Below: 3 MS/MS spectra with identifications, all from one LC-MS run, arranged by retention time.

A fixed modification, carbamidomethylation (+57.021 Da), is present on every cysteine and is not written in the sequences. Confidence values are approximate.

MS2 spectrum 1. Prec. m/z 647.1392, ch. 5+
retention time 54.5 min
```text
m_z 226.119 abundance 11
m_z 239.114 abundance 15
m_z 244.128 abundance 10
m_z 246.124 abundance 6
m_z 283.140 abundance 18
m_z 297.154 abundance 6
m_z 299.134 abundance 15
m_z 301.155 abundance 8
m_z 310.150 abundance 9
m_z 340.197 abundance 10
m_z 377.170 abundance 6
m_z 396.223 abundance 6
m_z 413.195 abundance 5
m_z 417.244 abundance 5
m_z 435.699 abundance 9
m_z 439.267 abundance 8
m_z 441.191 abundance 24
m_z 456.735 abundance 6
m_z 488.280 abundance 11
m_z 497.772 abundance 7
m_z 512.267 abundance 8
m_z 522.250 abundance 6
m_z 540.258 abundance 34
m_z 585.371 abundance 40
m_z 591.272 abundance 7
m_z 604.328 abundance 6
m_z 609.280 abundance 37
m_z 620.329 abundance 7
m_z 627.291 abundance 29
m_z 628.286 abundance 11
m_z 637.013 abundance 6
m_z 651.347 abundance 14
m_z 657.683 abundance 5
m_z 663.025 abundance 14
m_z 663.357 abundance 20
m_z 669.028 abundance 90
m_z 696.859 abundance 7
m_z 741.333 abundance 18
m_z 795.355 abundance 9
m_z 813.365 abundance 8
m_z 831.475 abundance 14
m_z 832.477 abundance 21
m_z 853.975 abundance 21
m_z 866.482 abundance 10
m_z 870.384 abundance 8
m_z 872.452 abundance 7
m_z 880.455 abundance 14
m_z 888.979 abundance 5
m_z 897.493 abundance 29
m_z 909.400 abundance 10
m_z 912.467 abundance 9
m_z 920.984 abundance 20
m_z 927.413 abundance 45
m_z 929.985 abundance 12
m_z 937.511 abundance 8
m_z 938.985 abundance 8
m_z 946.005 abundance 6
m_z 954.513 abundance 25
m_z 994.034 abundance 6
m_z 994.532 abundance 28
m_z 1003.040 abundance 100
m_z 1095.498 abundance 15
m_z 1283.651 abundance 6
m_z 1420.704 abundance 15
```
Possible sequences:
- HTAMVSWGGVSIPNSPFRVNVGAGSHPNKVK isolated at M+1 - 0.90
Peak assignments:
```text
m_z 226.119 abundance 11 assignment int GVS-H2O
m_z 239.114 abundance 15 assignment b2
m_z 244.128 abundance 10 assignment int GVS
m_z 246.124 abundance 6 assignment unknown
m_z 283.140 abundance 18 assignment unknown
m_z 297.154 abundance 6 assignment unknown
m_z 299.134 abundance 15 assignment int PNS
m_z 301.155 abundance 8 assignment unknown
m_z 310.150 abundance 9 assignment b3
m_z 340.197 abundance 10 assignment int PNK
m_z 377.170 abundance 6 assignment unknown
m_z 396.223 abundance 6 assignment unknown
m_z 413.195 abundance 5 assignment a4
m_z 417.244 abundance 5 assignment unknown
m_z 435.699 abundance 9 assignment b8 2+
m_z 439.267 abundance 8 assignment int PNKV
m_z 441.191 abundance 24 assignment b4
m_z 456.735 abundance 6 assignment unknown
m_z 488.280 abundance 11 assignment y14 3+
m_z 497.772 abundance 7 assignment y10 2+
m_z 512.267 abundance 8 assignment a5
m_z 522.250 abundance 6 assignment b5-H2O
m_z 540.258 abundance 34 assignment b5
m_z 585.371 abundance 40 assignment y5
m_z 591.272 abundance 7 assignment unknown
m_z 604.328 abundance 6 assignment y12 2+
m_z 609.280 abundance 37 assignment b6-H2O
m_z 620.329 abundance 7 assignment unknown
m_z 627.291 abundance 29 assignment b6
m_z 628.286 abundance 11 assignment unknown
m_z 637.013 abundance 6 assignment unknown
m_z 651.347 abundance 14 assignment unknown
m_z 657.683 abundance 5 assignment unknown
m_z 663.025 abundance 14 assignment unknown
m_z 663.357 abundance 20 assignment unknown
m_z 669.028 abundance 90 assignment y19 3+
m_z 696.859 abundance 7 assignment unknown
m_z 741.333 abundance 18 assignment unknown
m_z 795.355 abundance 9 assignment b7-H2O
m_z 813.365 abundance 8 assignment b7
m_z 831.475 abundance 14 assignment unknown
m_z 832.477 abundance 21 assignment unknown
m_z 853.975 abundance 21 assignment y16 2+
m_z 866.482 abundance 10 assignment y8
m_z 870.384 abundance 8 assignment b8
m_z 872.452 abundance 7 assignment unknown
m_z 880.455 abundance 14 assignment unknown
m_z 888.979 abundance 5 assignment y17-NH3 2+
m_z 897.493 abundance 29 assignment y17 2+
m_z 909.400 abundance 10 assignment b9-H2O
m_z 912.467 abundance 9 assignment unknown
m_z 920.984 abundance 20 assignment unknown
m_z 927.413 abundance 45 assignment b9
m_z 929.985 abundance 12 assignment unknown
m_z 937.511 abundance 8 assignment y9
m_z 938.985 abundance 8 assignment unknown
m_z 946.005 abundance 6 assignment y18-NH3 2+
m_z 954.513 abundance 25 assignment y18 2+
m_z 994.034 abundance 6 assignment y19-H2O 2+
m_z 994.532 abundance 28 assignment y10
m_z 1003.040 abundance 100 assignment y19 2+
m_z 1095.498 abundance 15 assignment b11-H2O
m_z 1283.651 abundance 6 assignment unknown
m_z 1420.704 abundance 15 assignment unknown
```

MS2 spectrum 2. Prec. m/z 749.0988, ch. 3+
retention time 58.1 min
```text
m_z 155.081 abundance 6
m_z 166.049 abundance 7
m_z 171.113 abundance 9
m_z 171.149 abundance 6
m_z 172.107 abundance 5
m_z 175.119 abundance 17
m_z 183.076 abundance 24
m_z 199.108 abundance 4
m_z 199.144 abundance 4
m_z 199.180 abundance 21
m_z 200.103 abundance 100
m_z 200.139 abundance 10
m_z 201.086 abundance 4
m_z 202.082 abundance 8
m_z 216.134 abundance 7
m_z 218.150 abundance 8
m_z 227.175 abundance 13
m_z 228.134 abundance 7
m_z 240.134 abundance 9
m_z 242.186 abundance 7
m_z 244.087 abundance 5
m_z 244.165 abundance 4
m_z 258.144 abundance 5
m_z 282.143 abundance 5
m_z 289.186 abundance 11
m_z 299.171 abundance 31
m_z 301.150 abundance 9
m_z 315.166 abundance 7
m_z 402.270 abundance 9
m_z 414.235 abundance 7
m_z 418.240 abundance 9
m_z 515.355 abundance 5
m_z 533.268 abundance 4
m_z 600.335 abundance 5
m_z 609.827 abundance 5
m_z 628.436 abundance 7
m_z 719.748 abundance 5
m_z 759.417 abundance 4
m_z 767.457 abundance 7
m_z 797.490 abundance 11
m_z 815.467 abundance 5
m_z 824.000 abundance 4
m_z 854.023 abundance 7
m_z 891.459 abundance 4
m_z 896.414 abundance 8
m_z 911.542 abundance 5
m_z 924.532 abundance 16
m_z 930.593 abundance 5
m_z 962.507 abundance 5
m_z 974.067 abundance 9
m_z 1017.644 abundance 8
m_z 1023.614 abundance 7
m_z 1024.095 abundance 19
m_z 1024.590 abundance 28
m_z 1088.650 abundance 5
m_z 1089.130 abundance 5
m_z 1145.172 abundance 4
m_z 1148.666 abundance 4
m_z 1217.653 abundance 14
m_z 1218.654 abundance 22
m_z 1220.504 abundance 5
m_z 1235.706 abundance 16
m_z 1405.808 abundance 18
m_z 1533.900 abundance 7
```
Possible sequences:
- AQVVSNLKGISMSSSKLLLAAK - 0.99
Peak assignments:
```text
m_z 155.081 abundance 6 assignment unknown
m_z 166.049 abundance 7 assignment unknown
m_z 171.113 abundance 9 assignment int GI
m_z 171.149 abundance 6 assignment int VV-CO
m_z 172.107 abundance 5 assignment a2
m_z 175.119 abundance 17 assignment unknown
m_z 183.076 abundance 24 assignment b2-NH3
m_z 199.108 abundance 4 assignment unknown
m_z 199.144 abundance 4 assignment int VV
m_z 199.180 abundance 21 assignment int LL-CO
m_z 200.103 abundance 100 assignment b2
m_z 200.139 abundance 10 assignment y2-H2O
m_z 201.086 abundance 4 assignment unknown
m_z 202.082 abundance 8 assignment int SN
m_z 216.134 abundance 7 assignment int SK
m_z 218.150 abundance 8 assignment y2
m_z 227.175 abundance 13 assignment int LL
m_z 228.134 abundance 7 assignment int QV
m_z 240.134 abundance 9 assignment int GIS-H2O
m_z 242.186 abundance 7 assignment int LK
m_z 244.087 abundance 5 assignment unknown
m_z 244.165 abundance 4 assignment unknown
m_z 258.144 abundance 5 assignment int GIS
m_z 282.143 abundance 5 assignment b3-NH3
m_z 289.186 abundance 11 assignment y3
m_z 299.171 abundance 31 assignment b3
m_z 301.150 abundance 9 assignment int VSN
m_z 315.166 abundance 7 assignment int SNL
m_z 402.270 abundance 9 assignment y4
m_z 414.235 abundance 7 assignment int QVVS
m_z 418.240 abundance 9 assignment unknown
m_z 515.355 abundance 5 assignment y5
m_z 533.268 abundance 4 assignment unknown
m_z 600.335 abundance 5 assignment unknown
m_z 609.827 abundance 5 assignment unknown
m_z 628.436 abundance 7 assignment y6
m_z 719.748 abundance 5 assignment unknown
m_z 759.417 abundance 4 assignment unknown
m_z 767.457 abundance 7 assignment y15 2+
m_z 797.490 abundance 11 assignment unknown
m_z 815.467 abundance 5 assignment unknown
m_z 824.000 abundance 4 assignment y16 2+
m_z 854.023 abundance 7 assignment unknown
m_z 891.459 abundance 4 assignment unknown
m_z 896.414 abundance 8 assignment unknown
m_z 911.542 abundance 5 assignment unknown
m_z 924.532 abundance 16 assignment y18 2+
m_z 930.593 abundance 5 assignment y9
m_z 962.507 abundance 5 assignment unknown
m_z 974.067 abundance 9 assignment y19 2+
m_z 1017.644 abundance 8 assignment unknown
m_z 1023.614 abundance 7 assignment y20 2+
m_z 1024.095 abundance 19 assignment unknown
m_z 1024.590 abundance 28 assignment unknown
m_z 1088.650 abundance 5 assignment unknown
m_z 1089.130 abundance 5 assignment unknown
m_z 1145.172 abundance 4 assignment unknown
m_z 1148.666 abundance 4 assignment y11
m_z 1217.653 abundance 14 assignment unknown
m_z 1218.654 abundance 22 assignment unknown
m_z 1220.504 abundance 5 assignment unknown
m_z 1235.706 abundance 16 assignment y12
m_z 1405.808 abundance 18 assignment y14
m_z 1533.900 abundance 7 assignment y15
```

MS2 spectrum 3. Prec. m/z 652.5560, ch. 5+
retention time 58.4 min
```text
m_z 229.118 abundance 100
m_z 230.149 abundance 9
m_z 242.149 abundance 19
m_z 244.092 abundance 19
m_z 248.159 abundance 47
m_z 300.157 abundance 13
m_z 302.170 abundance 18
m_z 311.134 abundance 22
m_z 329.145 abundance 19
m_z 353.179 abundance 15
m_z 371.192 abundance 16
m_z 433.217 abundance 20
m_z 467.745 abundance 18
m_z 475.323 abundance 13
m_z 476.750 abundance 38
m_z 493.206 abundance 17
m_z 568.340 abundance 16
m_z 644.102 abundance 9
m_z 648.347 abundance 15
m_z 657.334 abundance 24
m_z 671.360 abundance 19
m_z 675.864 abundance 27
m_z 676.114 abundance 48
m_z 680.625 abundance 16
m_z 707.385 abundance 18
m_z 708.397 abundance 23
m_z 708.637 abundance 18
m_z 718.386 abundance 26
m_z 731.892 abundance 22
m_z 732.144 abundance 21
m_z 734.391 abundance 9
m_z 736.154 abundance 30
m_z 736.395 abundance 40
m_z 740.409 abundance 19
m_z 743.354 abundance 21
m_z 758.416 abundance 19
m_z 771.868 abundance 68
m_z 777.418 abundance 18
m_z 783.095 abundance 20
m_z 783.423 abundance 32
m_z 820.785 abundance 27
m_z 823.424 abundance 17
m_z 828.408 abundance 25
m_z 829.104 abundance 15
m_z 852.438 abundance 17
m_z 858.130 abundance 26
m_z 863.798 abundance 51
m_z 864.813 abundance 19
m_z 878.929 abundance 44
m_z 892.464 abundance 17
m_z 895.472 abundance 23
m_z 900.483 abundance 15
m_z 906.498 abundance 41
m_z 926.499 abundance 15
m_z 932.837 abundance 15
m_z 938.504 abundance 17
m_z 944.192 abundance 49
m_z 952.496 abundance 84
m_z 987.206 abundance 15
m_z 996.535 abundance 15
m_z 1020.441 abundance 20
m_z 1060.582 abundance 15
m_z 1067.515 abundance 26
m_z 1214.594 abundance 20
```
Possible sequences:
- VEAQLQELQVKFNEGERVRTELADKVTK isolated at M+1 - 0.90
Peak assignments:
```text
m_z 229.118 abundance 100 assignment b2
m_z 230.149 abundance 9 assignment y2-H2O
m_z 242.149 abundance 19 assignment unknown
m_z 244.092 abundance 19 assignment unknown
m_z 248.159 abundance 47 assignment y2
m_z 300.157 abundance 13 assignment b3
m_z 302.170 abundance 18 assignment unknown
m_z 311.134 abundance 22 assignment int EAQ-H2O
m_z 329.145 abundance 19 assignment int EAQ
m_z 353.179 abundance 15 assignment int LQE-H2O
m_z 371.192 abundance 16 assignment int LQE
m_z 433.217 abundance 20 assignment unknown
m_z 467.745 abundance 18 assignment unknown
m_z 475.323 abundance 13 assignment y4
m_z 476.750 abundance 38 assignment unknown
m_z 493.206 abundance 17 assignment unknown
m_z 568.340 abundance 16 assignment unknown
m_z 644.102 abundance 9 assignment unknown
m_z 648.347 abundance 15 assignment unknown
m_z 657.334 abundance 24 assignment unknown
m_z 671.360 abundance 19 assignment unknown
m_z 675.864 abundance 27 assignment unknown
m_z 676.114 abundance 48 assignment unknown
m_z 680.625 abundance 16 assignment unknown
m_z 707.385 abundance 18 assignment b12 2+
m_z 708.397 abundance 23 assignment unknown
m_z 708.637 abundance 18 assignment unknown
m_z 718.386 abundance 26 assignment unknown
m_z 731.892 abundance 22 assignment unknown
m_z 732.144 abundance 21 assignment unknown
m_z 734.391 abundance 9 assignment unknown
m_z 736.154 abundance 30 assignment unknown
m_z 736.395 abundance 40 assignment unknown
m_z 740.409 abundance 19 assignment y19 3+
m_z 743.354 abundance 21 assignment unknown
m_z 758.416 abundance 19 assignment unknown
m_z 771.868 abundance 68 assignment unknown
m_z 777.418 abundance 18 assignment unknown
m_z 783.095 abundance 20 assignment y20 3+
m_z 783.423 abundance 32 assignment y20 3+ M+1
m_z 820.785 abundance 27 assignment y21 3+
m_z 823.424 abundance 17 assignment unknown
m_z 828.408 abundance 25 assignment unknown
m_z 829.104 abundance 15 assignment unknown
m_z 852.438 abundance 17 assignment unknown
m_z 858.130 abundance 26 assignment unknown
m_z 863.798 abundance 51 assignment y22 3+
m_z 864.813 abundance 19 assignment unknown
m_z 878.929 abundance 44 assignment unknown
m_z 892.464 abundance 17 assignment unknown
m_z 895.472 abundance 23 assignment unknown
m_z 900.483 abundance 15 assignment unknown
m_z 906.498 abundance 41 assignment y23 3+
m_z 926.499 abundance 15 assignment unknown
m_z 932.837 abundance 15 assignment unknown
m_z 938.504 abundance 17 assignment unknown
m_z 944.192 abundance 49 assignment y24 3+
m_z 952.496 abundance 84 assignment unknown
m_z 987.206 abundance 15 assignment unknown
m_z 996.535 abundance 15 assignment y17 2+
m_z 1020.441 abundance 20 assignment unknown
m_z 1060.582 abundance 15 assignment y18 2+
m_z 1067.515 abundance 26 assignment unknown
m_z 1214.594 abundance 20 assignment unknown
```

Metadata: The sample is from Homo sapiens. Proteomic study of a single rheumatoid arthritis patient with inadequate response to DMARDs, sampled before and after 4 months of IL6 receptor inhibition with tocilizumab. Five leukocyte populations (CD14, CD4, CD8, CD19, CD56) were isolated by positive enrichment and profiled, with three replicate runs per population and time point. Proteins were cut into peptides with trypsin. Precursor fragmentation: HCD.